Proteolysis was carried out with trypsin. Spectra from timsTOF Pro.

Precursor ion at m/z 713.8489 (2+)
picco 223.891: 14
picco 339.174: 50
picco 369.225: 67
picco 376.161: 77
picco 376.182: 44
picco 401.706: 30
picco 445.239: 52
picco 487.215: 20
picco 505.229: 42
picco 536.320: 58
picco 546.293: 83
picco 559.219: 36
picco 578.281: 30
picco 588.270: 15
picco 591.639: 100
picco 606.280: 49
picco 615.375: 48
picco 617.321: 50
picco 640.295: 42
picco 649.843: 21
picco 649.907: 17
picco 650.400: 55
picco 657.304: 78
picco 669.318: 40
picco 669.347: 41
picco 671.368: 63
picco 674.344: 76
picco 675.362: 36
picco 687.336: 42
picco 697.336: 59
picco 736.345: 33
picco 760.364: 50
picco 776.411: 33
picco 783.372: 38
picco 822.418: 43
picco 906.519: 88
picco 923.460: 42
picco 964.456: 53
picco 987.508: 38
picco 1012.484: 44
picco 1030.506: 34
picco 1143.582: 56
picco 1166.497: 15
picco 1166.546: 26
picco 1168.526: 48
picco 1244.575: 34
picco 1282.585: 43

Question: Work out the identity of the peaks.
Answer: {"617.321": "y5", "674.344": "y6 +G", "1166.546": "y10", "657.304": "y11++ +F", "376.182": "b3 +LFD", "505.229": "b4 +E", "606.280": "b5 +T", "923.460": "b8 +FGL", "487.215": "b4-H2O", "588.270": "b5-H2O", "578.281": "a5"}

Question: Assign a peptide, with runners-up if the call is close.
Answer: LFDETFGLDDVR (very high)

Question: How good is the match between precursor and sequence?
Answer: theoretical_mz=713.8461; error=+3.9 ppm.

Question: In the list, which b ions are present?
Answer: b3, b4, b5 and b8.

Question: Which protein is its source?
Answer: Fumarylacetoacetate hydrolase family protein (xylX, A0A0H3C4T2), residues 257 to 268.

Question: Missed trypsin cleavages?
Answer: None.